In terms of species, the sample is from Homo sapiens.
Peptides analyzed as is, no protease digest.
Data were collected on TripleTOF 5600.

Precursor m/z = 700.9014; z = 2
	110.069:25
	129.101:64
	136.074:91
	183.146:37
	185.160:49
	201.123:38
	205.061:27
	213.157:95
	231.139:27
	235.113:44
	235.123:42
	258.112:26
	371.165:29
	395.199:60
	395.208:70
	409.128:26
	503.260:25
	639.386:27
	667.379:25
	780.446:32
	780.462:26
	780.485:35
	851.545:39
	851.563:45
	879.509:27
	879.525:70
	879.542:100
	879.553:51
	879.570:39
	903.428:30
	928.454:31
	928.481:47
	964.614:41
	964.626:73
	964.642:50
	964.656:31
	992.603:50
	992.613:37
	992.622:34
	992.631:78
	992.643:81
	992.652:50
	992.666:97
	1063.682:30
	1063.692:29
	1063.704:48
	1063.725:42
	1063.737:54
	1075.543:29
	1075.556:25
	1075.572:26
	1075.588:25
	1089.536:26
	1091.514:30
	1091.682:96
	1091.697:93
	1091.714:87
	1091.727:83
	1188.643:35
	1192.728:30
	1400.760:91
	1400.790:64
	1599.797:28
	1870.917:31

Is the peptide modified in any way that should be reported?
None.

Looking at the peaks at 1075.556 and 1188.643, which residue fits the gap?
Spacing 113.087 -> leucine or isoleucine (L/I), residue mass 113.084.

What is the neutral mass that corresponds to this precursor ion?
A neutral mass of 1399.788 Da follows from (m/z − 1.00728) × 2.

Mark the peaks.
- 1075.556: y11+
- 1188.643: y12+ +L
- 213.157: b2+ +VI
- 780.462: b8+
- 879.542: b9+ +V
- 992.622: b10+ +L
- 1091.697: b11+ +V
- 1192.728: b12+ +T
- 639.386: b13-H2O++
- 851.545: a9+
- 964.626: a10+
- 1063.692: a11+
- 1400.790: precursor+

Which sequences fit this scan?
VILPRGGSVLVTCS [very strong]